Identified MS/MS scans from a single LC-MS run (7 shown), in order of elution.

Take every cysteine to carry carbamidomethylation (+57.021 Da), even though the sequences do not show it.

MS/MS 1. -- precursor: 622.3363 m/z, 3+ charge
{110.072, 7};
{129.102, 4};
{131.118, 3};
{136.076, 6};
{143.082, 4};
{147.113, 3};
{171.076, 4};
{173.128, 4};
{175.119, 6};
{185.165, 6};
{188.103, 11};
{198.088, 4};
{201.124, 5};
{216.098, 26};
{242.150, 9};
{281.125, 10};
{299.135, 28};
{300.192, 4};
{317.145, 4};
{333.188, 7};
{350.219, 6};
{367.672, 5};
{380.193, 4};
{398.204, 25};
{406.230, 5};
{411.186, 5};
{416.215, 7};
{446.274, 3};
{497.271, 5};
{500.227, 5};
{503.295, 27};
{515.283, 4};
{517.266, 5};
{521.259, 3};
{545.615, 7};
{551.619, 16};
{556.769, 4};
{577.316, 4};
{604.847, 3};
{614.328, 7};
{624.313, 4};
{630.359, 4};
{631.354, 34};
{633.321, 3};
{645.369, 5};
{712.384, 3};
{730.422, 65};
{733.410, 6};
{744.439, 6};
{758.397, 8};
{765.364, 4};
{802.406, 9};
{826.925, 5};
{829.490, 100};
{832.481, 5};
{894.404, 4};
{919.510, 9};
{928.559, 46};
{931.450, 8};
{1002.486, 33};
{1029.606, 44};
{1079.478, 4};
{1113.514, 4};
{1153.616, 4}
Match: IVHGGTFPHSVLVDASTK
Confidence: fairly high
Chemical formula: C84H133N23O25
Theoretical neutral mass: 1863.9843 Da
Share of listed intensity explained: 14%
Backbone bonds with an ion: 9 of 17
Taxon: Moorella thermoacetica
Measured neutral mass: 1863.987 Da
Assignments:
{110.072, 7} immonium H;
{129.102, 4} y(1)-H2O;
{131.118, 3} unassigned;
{136.076, 6} unassigned;
{143.082, 4} unassigned;
{147.113, 3} y(1);
{171.076, 4} unassigned;
{173.128, 4} unassigned;
{175.119, 6} unassigned;
{185.165, 6} a(2);
{188.103, 11} unassigned;
{198.088, 4} unassigned;
{201.124, 5} unassigned;
{216.098, 26} unassigned;
{242.150, 9} unassigned;
{281.125, 10} unassigned;
{299.135, 28} unassigned;
{300.192, 4} unassigned;
{317.145, 4} unassigned;
{333.188, 7} unassigned;
{350.219, 6} b(3);
{367.672, 5} unassigned;
{380.193, 4} unassigned;
{398.204, 25} unassigned;
{406.230, 5} y(4);
{411.186, 5} unassigned;
{416.215, 7} unassigned;
{446.274, 3} unassigned;
{497.271, 5} unassigned;
{500.227, 5} unassigned;
{503.295, 27} unassigned;
{515.283, 4} unassigned;
{517.266, 5} b(10)^2;
{521.259, 3} y(5);
{545.615, 7} unassigned;
{551.619, 16} y(16)^3;
{556.769, 4} unassigned;
{577.316, 4} y(11)^2;
{604.847, 3} unassigned;
{614.328, 7} unassigned;
{624.313, 4} unassigned;
{630.359, 4} unassigned;
{631.354, 34} unassigned;
{633.321, 3} unassigned;
{645.369, 5} unassigned;
{712.384, 3} b(7);
{730.422, 65} unassigned;
{733.410, 6} y(7);
{744.439, 6} unassigned;
{758.397, 8} y(15)^2;
{765.364, 4} unassigned;
{802.406, 9} unassigned;
{826.925, 5} y(16)^2;
{829.490, 100} unassigned;
{832.481, 5} y(8);
{894.404, 4} unassigned;
{919.510, 9} y(9);
{928.559, 46} unassigned;
{931.450, 8} unassigned;
{1002.486, 33} unassigned;
{1029.606, 44} unassigned;
{1079.478, 4} unassigned;
{1113.514, 4} unassigned;
{1153.616, 4} y(11)
Another precursor seems to contribute: NTTVVVQGITGR, charge 2, m/z 622.85; its peaks: 175.12 is y(1), 216.10 is b(2), 317.15 is b(3), 333.19 is y(3), 416.22 is b(4), 446.27 is y(4), 503.30 is y(5), 515.28 is b(5), 631.35 is y(6), 730.42 is y(7), 829.49 is y(8), 928.56 is y(9), 1029.61 is y(10)

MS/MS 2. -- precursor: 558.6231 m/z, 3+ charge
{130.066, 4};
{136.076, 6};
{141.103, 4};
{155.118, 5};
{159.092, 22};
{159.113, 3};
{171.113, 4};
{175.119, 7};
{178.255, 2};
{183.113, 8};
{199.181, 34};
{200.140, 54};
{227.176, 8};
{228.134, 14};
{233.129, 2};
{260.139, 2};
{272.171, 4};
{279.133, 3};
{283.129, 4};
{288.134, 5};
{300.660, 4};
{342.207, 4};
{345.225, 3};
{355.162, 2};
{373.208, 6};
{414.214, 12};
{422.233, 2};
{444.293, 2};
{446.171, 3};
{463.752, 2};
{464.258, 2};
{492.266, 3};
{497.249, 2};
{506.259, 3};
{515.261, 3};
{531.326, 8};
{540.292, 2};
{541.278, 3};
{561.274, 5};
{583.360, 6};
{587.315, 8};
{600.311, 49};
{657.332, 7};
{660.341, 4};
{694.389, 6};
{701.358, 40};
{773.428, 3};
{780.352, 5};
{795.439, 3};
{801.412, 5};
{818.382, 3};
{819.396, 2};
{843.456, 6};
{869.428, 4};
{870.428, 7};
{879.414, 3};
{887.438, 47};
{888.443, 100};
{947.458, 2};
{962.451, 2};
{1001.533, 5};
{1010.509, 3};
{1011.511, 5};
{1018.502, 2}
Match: AVLHDDEVTYSVVAR
Confidence: fairly high
Chemical formula: C73H116N20O25
Theoretical neutral mass: 1672.8420 Da
Share of listed intensity explained: 9%
Backbone bonds with an ion: 8 of 14
Taxon: Moorella thermoacetica
Measured neutral mass: 1672.847 Da
Assignments:
{130.066, 4} unassigned;
{136.076, 6} immonium Y;
{141.103, 4} unassigned;
{155.118, 5} unassigned;
{159.092, 22} unassigned;
{159.113, 3} unassigned;
{171.113, 4} b(2);
{175.119, 7} y(1);
{178.255, 2} unassigned;
{183.113, 8} unassigned;
{199.181, 34} unassigned;
{200.140, 54} unassigned;
{227.176, 8} unassigned;
{228.134, 14} unassigned;
{233.129, 2} unassigned;
{260.139, 2} unassigned;
{272.171, 4} unassigned;
{279.133, 3} unassigned;
{283.129, 4} unassigned;
{288.134, 5} unassigned;
{300.660, 4} unassigned;
{342.207, 4} unassigned;
{345.225, 3} y(3);
{355.162, 2} unassigned;
{373.208, 6} unassigned;
{414.214, 12} unassigned;
{422.233, 2} unassigned;
{444.293, 2} y(4);
{446.171, 3} unassigned;
{463.752, 2} unassigned;
{464.258, 2} unassigned;
{492.266, 3} unassigned;
{497.249, 2} unassigned;
{506.259, 3} unassigned;
{515.261, 3} unassigned;
{531.326, 8} y(5);
{540.292, 2} unassigned;
{541.278, 3} unassigned;
{561.274, 5} y(10)-NH3^2;
{583.360, 6} unassigned;
{587.315, 8} unassigned;
{600.311, 49} unassigned;
{657.332, 7} unassigned;
{660.341, 4} unassigned;
{694.389, 6} y(6);
{701.358, 40} unassigned;
{773.428, 3} unassigned;
{780.352, 5} b(7);
{795.439, 3} y(7);
{801.412, 5} unassigned;
{818.382, 3} unassigned;
{819.396, 2} unassigned;
{843.456, 6} unassigned;
{869.428, 4} unassigned;
{870.428, 7} unassigned;
{879.414, 3} b(8);
{887.438, 47} unassigned;
{888.443, 100} unassigned;
{947.458, 2} unassigned;
{962.451, 2} b(9)-H2O;
{1001.533, 5} unassigned;
{1010.509, 3} unassigned;
{1011.511, 5} unassigned;
{1018.502, 2} unassigned
Another precursor seems to contribute: NLWTPEQAR, charge 2, m/z 557.79; its peaks: 228.13 is b(2), 414.21 is b(3), 515.26 is b(4), 600.31 is y(5), 701.36 is y(6), 887.44 is y(7)

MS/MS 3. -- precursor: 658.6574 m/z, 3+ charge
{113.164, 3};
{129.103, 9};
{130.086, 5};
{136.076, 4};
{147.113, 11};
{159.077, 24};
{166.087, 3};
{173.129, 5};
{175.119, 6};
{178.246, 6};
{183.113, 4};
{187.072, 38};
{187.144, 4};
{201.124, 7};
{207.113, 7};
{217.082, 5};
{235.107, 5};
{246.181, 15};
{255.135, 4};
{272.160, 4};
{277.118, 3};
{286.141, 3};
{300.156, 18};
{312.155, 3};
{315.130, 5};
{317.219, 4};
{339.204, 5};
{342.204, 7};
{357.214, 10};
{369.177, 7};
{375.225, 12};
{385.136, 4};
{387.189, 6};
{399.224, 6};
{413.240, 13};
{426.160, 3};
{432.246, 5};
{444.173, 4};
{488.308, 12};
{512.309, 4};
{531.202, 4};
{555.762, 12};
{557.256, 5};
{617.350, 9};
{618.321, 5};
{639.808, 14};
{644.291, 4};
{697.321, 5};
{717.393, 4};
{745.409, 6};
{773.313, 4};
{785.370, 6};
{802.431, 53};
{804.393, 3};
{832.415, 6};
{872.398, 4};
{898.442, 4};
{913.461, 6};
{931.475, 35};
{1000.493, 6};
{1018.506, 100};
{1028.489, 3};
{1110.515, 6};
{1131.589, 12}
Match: [Gln->pyro-Glu]-QVGVTIDPAPDDKDHEVR
Confidence: fairly high
Chemical formula: C84H132N24O31
Theoretical neutral mass: 1972.9490 Da
Share of listed intensity explained: 9%
Backbone bonds with an ion: 6 of 17
Measured neutral mass: 1972.950 Da
Assignments:
{113.164, 3} unassigned;
{129.103, 9} unassigned;
{130.086, 5} unassigned;
{136.076, 4} unassigned;
{147.113, 11} unassigned;
{159.077, 24} unassigned;
{166.087, 3} unassigned;
{173.129, 5} unassigned;
{175.119, 6} y(1);
{178.246, 6} unassigned;
{183.113, 4} a(2);
{187.072, 38} unassigned;
{187.144, 4} unassigned;
{201.124, 7} unassigned;
{207.113, 7} unassigned;
{217.082, 5} unassigned;
{235.107, 5} unassigned;
{246.181, 15} unassigned;
{255.135, 4} unassigned;
{272.160, 4} unassigned;
{277.118, 3} unassigned;
{286.141, 3} unassigned;
{300.156, 18} unassigned;
{312.155, 3} unassigned;
{315.130, 5} unassigned;
{317.219, 4} unassigned;
{339.204, 5} unassigned;
{342.204, 7} unassigned;
{357.214, 10} unassigned;
{369.177, 7} unassigned;
{375.225, 12} unassigned;
{385.136, 4} unassigned;
{387.189, 6} unassigned;
{399.224, 6} unassigned;
{413.240, 13} unassigned;
{426.160, 3} unassigned;
{432.246, 5} unassigned;
{444.173, 4} unassigned;
{488.308, 12} unassigned;
{512.309, 4} unassigned;
{531.202, 4} unassigned;
{555.762, 12} y(9)^2;
{557.256, 5} unassigned;
{617.350, 9} unassigned;
{618.321, 5} unassigned;
{639.808, 14} y(11)^2;
{644.291, 4} unassigned;
{697.321, 5} y(12)^2;
{717.393, 4} unassigned;
{745.409, 6} unassigned;
{773.313, 4} unassigned;
{785.370, 6} unassigned;
{802.431, 53} unassigned;
{804.393, 3} y(14)^2;
{832.415, 6} unassigned;
{872.398, 4} unassigned;
{898.442, 4} y(7);
{913.461, 6} unassigned;
{931.475, 35} unassigned;
{1000.493, 6} unassigned;
{1018.506, 100} unassigned;
{1028.489, 3} unassigned;
{1110.515, 6} y(9);
{1131.589, 12} unassigned
Another precursor seems to contribute: DALSEGQEIEVK, charge 2, m/z 659.33; its peaks: 147.11 is y(1), 187.07 is b(2), 246.18 is y(2), 300.16 is b(3), 375.23 is y(3), 387.19 is b(4), 488.31 is y(4), 617.35 is y(5), 745.41 is y(6), 802.43 is y(7), 931.48 is y(8), 1018.51 is y(9), 1131.59 is y(10)

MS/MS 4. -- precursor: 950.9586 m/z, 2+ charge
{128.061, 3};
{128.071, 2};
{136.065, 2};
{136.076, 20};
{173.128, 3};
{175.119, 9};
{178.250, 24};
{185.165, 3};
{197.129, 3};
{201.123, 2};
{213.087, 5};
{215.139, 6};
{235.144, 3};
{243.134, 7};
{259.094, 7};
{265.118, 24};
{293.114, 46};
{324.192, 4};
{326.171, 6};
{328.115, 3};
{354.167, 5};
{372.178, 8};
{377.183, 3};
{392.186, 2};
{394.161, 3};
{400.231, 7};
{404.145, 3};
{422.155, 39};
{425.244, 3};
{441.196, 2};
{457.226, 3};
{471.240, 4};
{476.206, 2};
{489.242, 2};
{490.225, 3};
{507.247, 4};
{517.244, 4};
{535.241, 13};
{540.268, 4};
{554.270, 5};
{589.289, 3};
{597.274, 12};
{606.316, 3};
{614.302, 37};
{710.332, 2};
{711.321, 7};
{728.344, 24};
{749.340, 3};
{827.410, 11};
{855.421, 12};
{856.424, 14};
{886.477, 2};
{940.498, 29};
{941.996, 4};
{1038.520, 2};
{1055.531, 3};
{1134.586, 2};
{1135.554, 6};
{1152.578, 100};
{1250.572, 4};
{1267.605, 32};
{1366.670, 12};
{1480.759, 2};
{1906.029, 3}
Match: YEELVDPDLVNPGGNNR
Confidence: high
Chemical formula: C81H125N23O30
Theoretical neutral mass: 1899.8963 Da
Share of listed intensity explained: 79%
Backbone bonds with an ion: 12 of 16
Measured neutral mass: 1899.903 Da
Assignments:
{128.061, 3} unassigned;
{128.071, 2} unassigned;
{136.065, 2} unassigned;
{136.076, 20} immonium Y;
{173.128, 3} unassigned;
{175.119, 9} y(1);
{178.250, 24} unassigned;
{185.165, 3} unassigned;
{197.129, 3} unassigned;
{201.123, 2} unassigned;
{213.087, 5} int(DP);
{215.139, 6} int(EL-CO);
{235.144, 3} unassigned;
{243.134, 7} int(EL);
{259.094, 7} int(EE);
{265.118, 24} a(2);
{293.114, 46} b(2);
{324.192, 4} unassigned;
{326.171, 6} int(PDL);
{328.115, 3} int(DPD);
{354.167, 5} int(EEL-H2O);
{372.178, 8} int(EEL);
{377.183, 3} unassigned;
{392.186, 2} unassigned;
{394.161, 3} a(3);
{400.231, 7} unassigned;
{404.145, 3} b(3)-H2O;
{422.155, 39} b(3);
{425.244, 3} unassigned;
{441.196, 2} int(DPDL);
{457.226, 3} int(ELVD);
{471.240, 4} unassigned;
{476.206, 2} unassigned;
{489.242, 2} unassigned;
{490.225, 3} unassigned;
{507.247, 4} a(4);
{517.244, 4} y(5);
{535.241, 13} b(4);
{540.268, 4} unassigned;
{554.270, 5} unassigned;
{589.289, 3} unassigned;
{597.274, 12} y(6)-NH3;
{606.316, 3} unassigned;
{614.302, 37} y(6);
{710.332, 2} unassigned;
{711.321, 7} y(7)-NH3;
{728.344, 24} y(7);
{749.340, 3} b(6);
{827.410, 11} y(8);
{855.421, 12} unassigned;
{856.424, 14} unassigned;
{886.477, 2} unassigned;
{940.498, 29} y(9);
{941.996, 4} unassigned;
{1038.520, 2} unassigned;
{1055.531, 3} y(10);
{1134.586, 2} unassigned;
{1135.554, 6} y(11)-NH3;
{1152.578, 100} y(11);
{1250.572, 4} y(12)-NH3;
{1267.605, 32} y(12);
{1366.670, 12} y(13);
{1480.759, 2} unassigned;
{1906.029, 3} unassigned

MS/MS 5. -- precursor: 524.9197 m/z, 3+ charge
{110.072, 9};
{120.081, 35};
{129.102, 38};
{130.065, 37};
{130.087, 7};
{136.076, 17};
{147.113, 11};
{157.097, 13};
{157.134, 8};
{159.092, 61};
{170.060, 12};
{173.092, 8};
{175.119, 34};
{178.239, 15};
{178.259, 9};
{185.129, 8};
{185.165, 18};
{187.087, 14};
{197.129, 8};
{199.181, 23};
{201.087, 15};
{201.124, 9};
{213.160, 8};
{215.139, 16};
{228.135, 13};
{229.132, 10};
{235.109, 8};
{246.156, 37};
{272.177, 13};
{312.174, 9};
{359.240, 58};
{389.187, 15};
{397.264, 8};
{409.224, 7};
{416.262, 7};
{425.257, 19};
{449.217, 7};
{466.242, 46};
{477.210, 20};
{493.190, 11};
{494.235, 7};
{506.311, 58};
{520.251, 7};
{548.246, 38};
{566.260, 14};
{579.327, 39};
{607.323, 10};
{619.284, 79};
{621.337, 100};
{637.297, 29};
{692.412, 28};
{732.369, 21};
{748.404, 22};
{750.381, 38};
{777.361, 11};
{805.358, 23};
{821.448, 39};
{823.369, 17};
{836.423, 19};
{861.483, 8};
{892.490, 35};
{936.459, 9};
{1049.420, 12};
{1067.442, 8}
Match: ELDHAAWEDFLAR
Confidence: high
Chemical formula: C71H101N19O22
Theoretical neutral mass: 1571.7369 Da
Share of listed intensity explained: 53%
Backbone bonds with an ion: 8 of 12
Measured neutral mass: 1571.737 Da
Assignments:
{110.072, 9} immonium H;
{120.081, 35} immonium F;
{129.102, 38} unassigned;
{130.065, 37} unassigned;
{130.087, 7} unassigned;
{136.076, 17} unassigned;
{147.113, 11} unassigned;
{157.097, 13} unassigned;
{157.134, 8} int(LA-CO);
{159.092, 61} immonium W;
{170.060, 12} unassigned;
{173.092, 8} unassigned;
{175.119, 34} y(1);
{178.239, 15} unassigned;
{178.259, 9} unassigned;
{185.129, 8} int(LA);
{185.165, 18} unassigned;
{187.087, 14} unassigned;
{197.129, 8} unassigned;
{199.181, 23} unassigned;
{201.087, 15} unassigned;
{201.124, 9} unassigned;
{213.160, 8} unassigned;
{215.139, 16} a(2);
{228.135, 13} unassigned;
{229.132, 10} y(2)-NH3;
{235.109, 8} unassigned;
{246.156, 37} y(2);
{272.177, 13} unassigned;
{312.174, 9} unassigned;
{359.240, 58} y(3);
{389.187, 15} unassigned;
{397.264, 8} unassigned;
{409.224, 7} unassigned;
{416.262, 7} unassigned;
{425.257, 19} unassigned;
{449.217, 7} unassigned;
{466.242, 46} unassigned;
{477.210, 20} b(4)-H2O;
{493.190, 11} unassigned;
{494.235, 7} unassigned;
{506.311, 58} y(4);
{520.251, 7} unassigned;
{548.246, 38} b(5)-H2O;
{566.260, 14} b(5);
{579.327, 39} unassigned;
{607.323, 10} unassigned;
{619.284, 79} b(6)-H2O;
{621.337, 100} y(5);
{637.297, 29} b(6);
{692.412, 28} unassigned;
{732.369, 21} y(6)-H2O;
{748.404, 22} unassigned;
{750.381, 38} y(6);
{777.361, 11} unassigned;
{805.358, 23} b(7)-H2O;
{821.448, 39} unassigned;
{823.369, 17} b(7);
{836.423, 19} unassigned;
{861.483, 8} unassigned;
{892.490, 35} unassigned;
{936.459, 9} y(7);
{1049.420, 12} b(9)-H2O;
{1067.442, 8} b(9)
Another precursor seems to contribute: GVAELLGFSR, charge 2, m/z 524.79; its peaks: 157.10 is b(2), 228.14 is b(3), 466.24 is y(4), 579.33 is y(5), 692.41 is y(6), 821.45 is y(7), 892.49 is y(8)

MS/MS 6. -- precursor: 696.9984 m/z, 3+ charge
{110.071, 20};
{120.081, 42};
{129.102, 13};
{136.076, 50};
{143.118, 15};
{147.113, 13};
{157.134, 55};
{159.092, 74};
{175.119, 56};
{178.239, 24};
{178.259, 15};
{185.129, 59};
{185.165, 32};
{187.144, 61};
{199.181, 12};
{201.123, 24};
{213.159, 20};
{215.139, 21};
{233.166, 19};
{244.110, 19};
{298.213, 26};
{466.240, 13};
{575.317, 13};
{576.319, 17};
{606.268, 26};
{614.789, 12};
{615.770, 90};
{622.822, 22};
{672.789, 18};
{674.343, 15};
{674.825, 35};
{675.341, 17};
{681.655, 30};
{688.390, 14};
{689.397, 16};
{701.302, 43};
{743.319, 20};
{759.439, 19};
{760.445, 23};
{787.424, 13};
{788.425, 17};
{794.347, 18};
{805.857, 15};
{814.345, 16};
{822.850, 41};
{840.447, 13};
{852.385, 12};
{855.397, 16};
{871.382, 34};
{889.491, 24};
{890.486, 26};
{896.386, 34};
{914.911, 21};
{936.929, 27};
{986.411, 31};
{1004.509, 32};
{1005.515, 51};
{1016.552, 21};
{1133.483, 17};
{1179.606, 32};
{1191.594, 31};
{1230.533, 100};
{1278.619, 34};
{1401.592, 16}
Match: ALIFGWGNPFDQHNMADR
Confidence: high
Chemical formula: C94H133N27O26S
Theoretical neutral mass: 2087.9636 Da
Share of listed intensity explained: 48%
Backbone bonds with an ion: 13 of 17
Measured neutral mass: 2087.973 Da
Assignments:
{110.071, 20} immonium H;
{120.081, 42} immonium F;
{129.102, 13} unassigned;
{136.076, 50} unassigned;
{143.118, 15} unassigned;
{147.113, 13} unassigned;
{157.134, 55} a(2);
{159.092, 74} immonium W;
{175.119, 56} y(1);
{178.239, 24} unassigned;
{178.259, 15} unassigned;
{185.129, 59} b(2);
{185.165, 32} unassigned;
{187.144, 61} unassigned;
{199.181, 12} unassigned;
{201.123, 24} unassigned;
{213.159, 20} unassigned;
{215.139, 21} unassigned;
{233.166, 19} unassigned;
{244.110, 19} int(GW);
{298.213, 26} b(3);
{466.240, 13} unassigned;
{575.317, 13} unassigned;
{576.319, 17} unassigned;
{606.268, 26} y(5);
{614.789, 12} unassigned;
{615.770, 90} y(10)^2;
{622.822, 22} unassigned;
{672.789, 18} y(11)^2;
{674.343, 15} unassigned;
{674.825, 35} unassigned;
{675.341, 17} unassigned;
{681.655, 30} unassigned;
{688.390, 14} b(6);
{689.397, 16} unassigned;
{701.302, 43} y(12)^2;
{743.319, 20} y(6);
{759.439, 19} unassigned;
{760.445, 23} unassigned;
{787.424, 13} unassigned;
{788.425, 17} unassigned;
{794.347, 18} y(13)^2;
{805.857, 15} unassigned;
{814.345, 16} y(14)-NH3^2;
{822.850, 41} y(14)^2;
{840.447, 13} unassigned;
{852.385, 12} unassigned;
{855.397, 16} unassigned;
{871.382, 34} y(7);
{889.491, 24} unassigned;
{890.486, 26} unassigned;
{896.386, 34} y(15)^2;
{914.911, 21} unassigned;
{936.929, 27} unassigned;
{986.411, 31} y(8);
{1004.509, 32} unassigned;
{1005.515, 51} unassigned;
{1016.552, 21} unassigned;
{1133.483, 17} y(9);
{1179.606, 32} unassigned;
{1191.594, 31} unassigned;
{1230.533, 100} y(10);
{1278.619, 34} unassigned;
{1401.592, 16} y(12)

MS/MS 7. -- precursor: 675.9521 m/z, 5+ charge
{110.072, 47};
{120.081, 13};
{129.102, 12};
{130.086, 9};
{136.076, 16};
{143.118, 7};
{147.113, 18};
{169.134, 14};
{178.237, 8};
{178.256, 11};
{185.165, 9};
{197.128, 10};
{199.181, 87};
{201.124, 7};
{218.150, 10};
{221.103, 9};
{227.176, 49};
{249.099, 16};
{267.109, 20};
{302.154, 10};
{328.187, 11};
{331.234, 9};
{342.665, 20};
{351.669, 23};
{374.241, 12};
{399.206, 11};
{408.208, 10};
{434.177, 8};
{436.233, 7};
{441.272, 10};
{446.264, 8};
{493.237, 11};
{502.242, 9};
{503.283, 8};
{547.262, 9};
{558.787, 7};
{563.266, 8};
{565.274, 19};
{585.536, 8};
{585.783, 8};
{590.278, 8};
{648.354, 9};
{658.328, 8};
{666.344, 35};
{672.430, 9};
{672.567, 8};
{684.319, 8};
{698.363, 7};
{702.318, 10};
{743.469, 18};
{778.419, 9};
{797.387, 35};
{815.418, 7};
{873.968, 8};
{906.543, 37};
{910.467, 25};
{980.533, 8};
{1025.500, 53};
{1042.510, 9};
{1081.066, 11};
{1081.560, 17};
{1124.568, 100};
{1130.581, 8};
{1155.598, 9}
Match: EHGGALHLMGLVSDGGVHSHLDHLYALLDLAK
Confidence: fairly high
Chemical formula: C150H235N43O44S
Theoretical neutral mass: 3374.7194 Da
Share of listed intensity explained: 40%
Backbone bonds with an ion: 14 of 31
Measured neutral mass: 3374.724 Da
Assignments:
{110.072, 47} immonium H;
{120.081, 13} unassigned;
{129.102, 12} y(1)-H2O;
{130.086, 9} y(1)-NH3;
{136.076, 16} immonium Y;
{143.118, 7} unassigned;
{147.113, 18} y(1);
{169.134, 14} unassigned;
{178.237, 8} unassigned;
{178.256, 11} unassigned;
{185.165, 9} unassigned;
{197.128, 10} unassigned;
{199.181, 87} unassigned;
{201.124, 7} y(2)-NH3;
{218.150, 10} y(2);
{221.103, 9} unassigned;
{227.176, 49} unassigned;
{249.099, 16} b(2)-H2O;
{267.109, 20} b(2);
{302.154, 10} int(LMG);
{328.187, 11} unassigned;
{331.234, 9} y(3);
{342.665, 20} b(7)-H2O^2;
{351.669, 23} b(7)^2;
{374.241, 12} unassigned;
{399.206, 11} b(8)-H2O^2;
{408.208, 10} b(8)^2;
{434.177, 8} b(5)-H2O;
{436.233, 7} unassigned;
{441.272, 10} unassigned;
{446.264, 8} y(4);
{493.237, 11} b(10)-H2O^2;
{502.242, 9} b(10)^2;
{503.283, 8} unassigned;
{547.262, 9} b(6)-H2O;
{558.787, 7} b(11)^2;
{563.266, 8} unassigned;
{565.274, 19} b(6);
{585.536, 8} unassigned;
{585.783, 8} unassigned;
{590.278, 8} unassigned;
{648.354, 9} unassigned;
{658.328, 8} unassigned;
{666.344, 35} unassigned;
{672.430, 9} y(6);
{672.567, 8} unassigned;
{684.319, 8} b(7)-H2O;
{698.363, 7} unassigned;
{702.318, 10} unassigned;
{743.469, 18} y(7);
{778.419, 9} unassigned;
{797.387, 35} unassigned;
{815.418, 7} b(8);
{873.968, 8} unassigned;
{906.543, 37} y(8);
{910.467, 25} unassigned;
{980.533, 8} unassigned;
{1025.500, 53} unassigned;
{1042.510, 9} unassigned;
{1081.066, 11} y(20)^2;
{1081.560, 17} y(20)^2 M+1;
{1124.568, 100} unassigned;
{1130.581, 8} y(21)^2;
{1155.598, 9} unassigned
Another precursor seems to contribute: LIVDLMYEGGIK, charge 2, m/z 675.87; its peaks: 227.18 is b(2), 374.24 is y(4), 441.27 is b(4), 503.28 is y(5), 666.34 is y(6), 797.39 is y(7), 910.47 is y(8), 1025.50 is y(9), 1124.57 is y(10)

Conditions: This sample is of Moorella thermoacetica ATCC 39073 origin. Conditions of this sample: strain: ATCC 39073. Protease: trypsin. Instrument: Orbitrap Fusion Lumos (fragmentation by HCD).